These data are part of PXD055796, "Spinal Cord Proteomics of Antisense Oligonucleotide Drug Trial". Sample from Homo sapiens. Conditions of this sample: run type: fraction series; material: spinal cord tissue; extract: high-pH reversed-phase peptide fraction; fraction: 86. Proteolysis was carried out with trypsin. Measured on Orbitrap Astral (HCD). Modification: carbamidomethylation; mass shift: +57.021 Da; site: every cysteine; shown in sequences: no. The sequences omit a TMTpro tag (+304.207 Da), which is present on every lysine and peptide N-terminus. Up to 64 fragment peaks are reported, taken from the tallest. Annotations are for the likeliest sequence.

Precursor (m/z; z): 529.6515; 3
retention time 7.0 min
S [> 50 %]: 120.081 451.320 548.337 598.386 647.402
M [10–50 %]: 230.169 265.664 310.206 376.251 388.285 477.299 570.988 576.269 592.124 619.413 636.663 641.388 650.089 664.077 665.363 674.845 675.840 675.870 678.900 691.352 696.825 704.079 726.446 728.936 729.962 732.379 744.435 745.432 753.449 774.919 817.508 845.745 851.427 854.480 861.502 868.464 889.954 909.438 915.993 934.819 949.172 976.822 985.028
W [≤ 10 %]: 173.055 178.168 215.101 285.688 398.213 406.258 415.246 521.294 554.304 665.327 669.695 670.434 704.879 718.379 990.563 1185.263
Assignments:
Imm-F	120.081
b1	376.251
y1	451.320
b2	477.299
b3	548.337
y2	598.386
a4	619.413
b4	647.402
y4	726.446
b6	861.502
Peptide candidates:
1. ATAVVDGAFK - 0.99
Formula: C60[13C]14H121N13[15N]4O20; Calculated monoisotopic mass: 1585.9325 Da; Matched intensity: 38%; Cleavages seen: 7 of 9; Protein match: Peroxiredoxin-2 (PRDX2, P32119); Residues: 17-26; Organism: Homo sapiens; Residues the ladder does not order: V5-D6, G7-A8